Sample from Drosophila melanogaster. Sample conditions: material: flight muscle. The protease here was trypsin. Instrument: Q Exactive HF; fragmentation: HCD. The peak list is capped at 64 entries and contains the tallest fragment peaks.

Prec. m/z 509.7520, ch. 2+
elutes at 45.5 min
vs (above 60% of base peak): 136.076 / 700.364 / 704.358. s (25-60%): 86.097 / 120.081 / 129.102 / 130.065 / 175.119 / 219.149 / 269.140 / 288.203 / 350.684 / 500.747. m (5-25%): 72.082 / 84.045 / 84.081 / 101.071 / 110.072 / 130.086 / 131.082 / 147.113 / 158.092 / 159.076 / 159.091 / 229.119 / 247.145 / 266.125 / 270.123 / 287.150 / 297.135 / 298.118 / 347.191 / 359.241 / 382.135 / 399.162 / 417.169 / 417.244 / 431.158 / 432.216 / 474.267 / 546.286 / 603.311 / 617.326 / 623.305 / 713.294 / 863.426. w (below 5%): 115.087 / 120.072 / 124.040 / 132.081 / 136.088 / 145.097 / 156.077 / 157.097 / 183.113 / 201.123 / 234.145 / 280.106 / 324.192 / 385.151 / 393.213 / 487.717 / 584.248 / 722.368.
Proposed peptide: QWSAEELR
Confidence: very high
Could also be: n/a
Modified residues: none
Elemental formula: C44H67N13O15
Theoretical neutral mass: 1017.4880 Da
Precursor error: +1.5 ppm
Matched intensity: 33%
Bond coverage: 6 of 7
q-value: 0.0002
Order taken from the database: Q1-W2
Peak assignments: 175.119: y1 +R, 288.203: y2 +L, 417.244: y3 +E, 546.286: y4 +E, 617.326: y5 +A, 704.358: y6 +S, 158.092: y1-NH3, 297.135: b2-H2O, 298.118: b2-NH3, 385.151: b3-NH3, 584.248: b5-H2O, 713.294: b6-H2O, 101.071: a1, 287.150: a2, 500.747: prec-H2O 2+, 84.045: imm(E-H2O), 86.097: imm(L/I), 159.091: imm(W)